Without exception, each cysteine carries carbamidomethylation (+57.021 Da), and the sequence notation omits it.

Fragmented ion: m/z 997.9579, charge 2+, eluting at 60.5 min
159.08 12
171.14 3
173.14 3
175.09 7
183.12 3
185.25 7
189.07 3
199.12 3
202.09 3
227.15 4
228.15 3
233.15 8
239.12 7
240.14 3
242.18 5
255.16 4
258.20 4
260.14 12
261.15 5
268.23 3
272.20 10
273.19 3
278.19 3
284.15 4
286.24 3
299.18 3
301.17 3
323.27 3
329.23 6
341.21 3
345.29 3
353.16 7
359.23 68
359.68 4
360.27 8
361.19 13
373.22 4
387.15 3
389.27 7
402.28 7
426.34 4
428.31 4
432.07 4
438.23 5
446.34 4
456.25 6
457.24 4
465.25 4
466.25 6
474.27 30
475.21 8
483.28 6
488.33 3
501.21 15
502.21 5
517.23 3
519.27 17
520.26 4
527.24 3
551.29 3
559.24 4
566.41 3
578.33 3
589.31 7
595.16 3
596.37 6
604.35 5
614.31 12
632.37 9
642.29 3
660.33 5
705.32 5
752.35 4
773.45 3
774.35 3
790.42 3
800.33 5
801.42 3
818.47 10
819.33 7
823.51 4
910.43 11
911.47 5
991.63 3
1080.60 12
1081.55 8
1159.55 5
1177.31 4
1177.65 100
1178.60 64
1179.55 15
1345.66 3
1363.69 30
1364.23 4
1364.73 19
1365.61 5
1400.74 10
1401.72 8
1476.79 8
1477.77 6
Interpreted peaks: 175.09: y1 +R, 272.20: y2 +P, 359.23: y3 +S, 474.27: y4 +N(deam), 589.31: y5 +D, 752.35: y6 +Y, 823.51: y7 +A, 910.43: y8 +S, 1080.60: y10 +GL, 1177.65: y11 +P, 1363.69: y12 +W, 1476.79: y13 +I, 260.14: b3 +SAT, 519.27: b6 +SGD, 632.37: b7 +I, 818.47: b8 +W, 255.16: y2-NH3, 341.21: y3-H2O, 456.25: y4-H2O, 1159.55: y11-H2O, 1345.66: y12-H2O, 242.18: b3-H2O, 329.23: b4-H2O, 501.21: b6-H2O, 614.31: b7-H2O, 800.33: b8-H2O, 604.35: a7, 790.42: a8, 475.21: y4 isotope, 502.21: b6-H2O isotope, 520.26: b6 isotope, 911.47: y8 isotope, 1081.55: y10 isotope, 1178.60: y11 isotope, 1477.77: y13 isotope
Candidate peptides:
1. SATSGDIWPGLSAYDN(deam)SPR, probability 98%
Chemical formula: C86H127N23O32 | Explained intensity: 61% | Bonds covered: 13 of 18 | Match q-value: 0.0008 | Organism: Mus musculus | Residues the ladder does not order: S1-T3, S4-D6, G10-L11

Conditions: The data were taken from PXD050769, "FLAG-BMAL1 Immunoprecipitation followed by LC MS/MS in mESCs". Sample: Mus musculus. Sample conditions: strain: embryonic stem cells; material: nuclear extract; genotype: FLAG-BMAL1 expressing; treatment: anti-FLAG immunoprecipitation; extract: anti-FLAG pull-down, on-bead tryptic digest. Enzyme: trypsin. The instrument was LTQ Orbitrap, and the fragmentation method was HCD. MS2 resolution: low (0.5 m/z tolerance).